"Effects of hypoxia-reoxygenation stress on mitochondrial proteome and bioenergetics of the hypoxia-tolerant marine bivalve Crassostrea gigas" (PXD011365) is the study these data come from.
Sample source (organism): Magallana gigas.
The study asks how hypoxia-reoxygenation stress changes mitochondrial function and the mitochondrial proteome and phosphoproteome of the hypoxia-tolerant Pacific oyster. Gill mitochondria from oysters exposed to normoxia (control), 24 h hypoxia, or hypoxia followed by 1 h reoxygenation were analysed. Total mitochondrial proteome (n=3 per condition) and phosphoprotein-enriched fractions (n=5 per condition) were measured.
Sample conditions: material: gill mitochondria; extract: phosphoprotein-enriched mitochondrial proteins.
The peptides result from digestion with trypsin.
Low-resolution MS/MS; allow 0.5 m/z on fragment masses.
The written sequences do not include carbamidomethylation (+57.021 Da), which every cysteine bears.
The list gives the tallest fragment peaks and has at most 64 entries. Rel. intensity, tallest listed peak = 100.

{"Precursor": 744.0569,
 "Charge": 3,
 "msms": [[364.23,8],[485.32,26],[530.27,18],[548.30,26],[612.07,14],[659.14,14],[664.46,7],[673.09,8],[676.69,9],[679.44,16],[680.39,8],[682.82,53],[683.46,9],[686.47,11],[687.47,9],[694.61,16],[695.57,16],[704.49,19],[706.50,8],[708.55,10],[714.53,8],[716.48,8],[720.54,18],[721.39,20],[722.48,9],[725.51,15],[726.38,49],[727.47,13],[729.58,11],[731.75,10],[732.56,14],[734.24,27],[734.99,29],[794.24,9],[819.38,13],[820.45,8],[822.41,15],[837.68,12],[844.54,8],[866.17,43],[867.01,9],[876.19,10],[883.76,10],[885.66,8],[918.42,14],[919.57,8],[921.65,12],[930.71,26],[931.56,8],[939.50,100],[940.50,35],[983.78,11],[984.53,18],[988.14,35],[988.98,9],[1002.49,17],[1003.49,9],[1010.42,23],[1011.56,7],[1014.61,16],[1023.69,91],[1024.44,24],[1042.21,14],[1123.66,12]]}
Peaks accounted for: y6 = 704.49 | y7 +D = 819.38 | y8 +V = 918.42 | y12++ = 673.09 | y13++ +I = 729.58 | y14++ +E = 794.24 | y15++ +S = 837.68 | y16++ +G = 866.17 | y17++ +E = 930.71 | y18++ +D = 988.14 | y19++ +A = 1023.69 | y19+++ = 682.82 | b14++ = 706.50 | y20+++ or y13-H2O++ = 720.54 | b10 or y19-H2O++ = 1014.61 | y7 isotope = 820.45 | y8 isotope = 919.57
Best hit: ALADEGSEIKLGKVDATEQQK
Est. probability: 0.99
Other candidates: none in contention
Modified residues: none
Theoretical neutral mass: 2229.1489 Da
Share of listed intensity explained: 33%
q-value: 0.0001
Measured neutral mass: 2229.149 Da